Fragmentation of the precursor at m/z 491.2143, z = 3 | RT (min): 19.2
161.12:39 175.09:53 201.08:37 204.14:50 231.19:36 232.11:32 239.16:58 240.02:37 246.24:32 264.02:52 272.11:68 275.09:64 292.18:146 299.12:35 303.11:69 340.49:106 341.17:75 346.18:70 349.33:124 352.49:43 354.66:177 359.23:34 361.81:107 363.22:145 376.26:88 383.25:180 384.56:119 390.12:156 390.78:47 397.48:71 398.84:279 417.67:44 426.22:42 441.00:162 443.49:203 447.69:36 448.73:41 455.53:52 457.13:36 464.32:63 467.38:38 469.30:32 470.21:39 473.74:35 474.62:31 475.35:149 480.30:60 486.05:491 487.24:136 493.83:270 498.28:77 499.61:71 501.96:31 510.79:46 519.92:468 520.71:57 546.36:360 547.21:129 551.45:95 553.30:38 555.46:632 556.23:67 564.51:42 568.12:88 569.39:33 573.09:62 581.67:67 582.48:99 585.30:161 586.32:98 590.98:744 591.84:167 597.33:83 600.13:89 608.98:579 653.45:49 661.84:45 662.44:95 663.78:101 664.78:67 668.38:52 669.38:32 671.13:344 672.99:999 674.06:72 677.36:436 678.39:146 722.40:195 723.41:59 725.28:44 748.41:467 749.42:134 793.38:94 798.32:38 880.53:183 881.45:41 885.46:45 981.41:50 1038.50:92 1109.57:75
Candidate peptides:
- MC(+57.02)AAGTSAHSDHAR (0.90)
PTMs: carbamidomethylation on C2
Elemental formula: C56H90N22O21S2
Intensity explained: 35%
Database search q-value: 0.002
Precursor neutral mass: 1470.621 Da
Ions assigned:
175.09  y1
246.24  y2
383.25  y3
498.28  y4
585.30  y5
722.40  y6
361.81  y6++
793.38  y7
880.53  y8
441.00  y8++
981.41  y9
1038.50  y10
519.92  y10++
1109.57  y11
555.46  y11++
590.98  y12++
671.13  y13++
292.18  b2
363.22  b3
340.49  b7++
480.30  y4-H2O
546.36  y11-H2O++
723.41  y6 M+1
881.45  y8 M+1

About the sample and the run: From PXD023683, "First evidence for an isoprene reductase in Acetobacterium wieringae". The sample: organism: enrichment culture (Acetobacterium wieringae and Comamonas sp.); material: cells; medium: H2/bicarbonate minimal medium; treatment: isoprene; time: 10 days. Enzyme: trypsin. The peptide ions were fragmented by HCD; the mass spectrometer was Orbitrap Fusion Lumos. The fragment scans are low resolution (about ±0.5 m/z).